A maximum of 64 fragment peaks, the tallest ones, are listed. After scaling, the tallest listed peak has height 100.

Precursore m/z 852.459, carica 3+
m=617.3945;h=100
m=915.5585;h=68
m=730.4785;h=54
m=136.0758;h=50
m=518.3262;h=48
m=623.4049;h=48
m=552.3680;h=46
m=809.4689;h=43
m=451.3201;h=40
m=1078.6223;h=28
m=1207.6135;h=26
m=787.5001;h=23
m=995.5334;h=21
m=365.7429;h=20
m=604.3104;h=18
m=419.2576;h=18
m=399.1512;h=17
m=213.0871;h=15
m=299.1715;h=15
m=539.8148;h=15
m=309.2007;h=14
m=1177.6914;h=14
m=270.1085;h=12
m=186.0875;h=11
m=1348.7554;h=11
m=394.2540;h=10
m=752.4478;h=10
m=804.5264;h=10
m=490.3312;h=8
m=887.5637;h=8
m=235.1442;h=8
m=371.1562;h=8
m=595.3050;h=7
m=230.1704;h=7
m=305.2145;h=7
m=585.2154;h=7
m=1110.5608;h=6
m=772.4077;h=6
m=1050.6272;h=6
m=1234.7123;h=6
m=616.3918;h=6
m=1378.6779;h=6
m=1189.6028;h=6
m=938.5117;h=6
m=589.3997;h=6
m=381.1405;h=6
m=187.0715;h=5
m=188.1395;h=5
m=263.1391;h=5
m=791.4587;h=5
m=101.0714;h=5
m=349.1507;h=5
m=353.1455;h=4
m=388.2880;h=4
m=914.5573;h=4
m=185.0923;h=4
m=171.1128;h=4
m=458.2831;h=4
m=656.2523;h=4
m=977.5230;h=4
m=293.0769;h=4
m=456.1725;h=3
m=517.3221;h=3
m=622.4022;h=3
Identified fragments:
451.3201	y1 +K[+304.2071]
552.3680	y2 +T
623.4049	y3 +A
752.4478	y4 +E
809.4689	y5 +G
938.5117	y6 +E
995.5334	y7 +G
1110.5608	y8 +D
1207.6135	y9 +P
604.3104	y9++
1378.6779	y11 +GN
419.2576	b1 +[+304.2071]-N
518.3262	b2 +V
617.3945	b3 +V
730.4785	b4 +L
787.5001	b5 +G
915.5585	b6 +Q
1078.6223	b7 +Y
1177.6914	b8 +V
1234.7123	b9 +G
1348.7554	b10 +N
791.4587	y5-H2O
977.5230	y7-H2O
1189.6028	y9-H2O
595.3050	y9-H2O++
490.3312	a2
589.3997	a3
887.5637	a6
1050.6272	a7
171.1128	internal LG
185.0923	internal PD-CO
186.0875	internal GQ
187.0715	internal GE
213.0871	internal PD
235.1442	internal YV-CO
263.1391	internal YV
270.1085	internal PDG
299.1715	internal LGQ
349.1507	internal GQY
399.1512	internal PDGE
456.1725	internal PDGEG
585.2154	internal PDGEGE
101.0714	Imm-Q
136.0758	Imm-Y
305.2145	intact tag
Peptide call: [+304.2071]-NVVLGQYVGNPDGEGEATK[+304.2071]
Probability: 0.99
Elemental formula: C99[13C]14H181N25[15N]4O37
Calculated monoisotopic mass: 2554.3524 Da
Matched intensity: 86%
Bonds covered: 18 of 18
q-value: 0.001
Protein match: Glucose-6-phosphate 1-dehydrogenase (G6PD, P11413)
Position in protein: 302-320
Species: Homo sapiens
Termini: one end was not made by the enzyme
Residues the ladder does not order: none

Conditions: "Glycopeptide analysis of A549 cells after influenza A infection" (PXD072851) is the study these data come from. The peptides result from digestion with trypsin. Ions fragmented via HCD.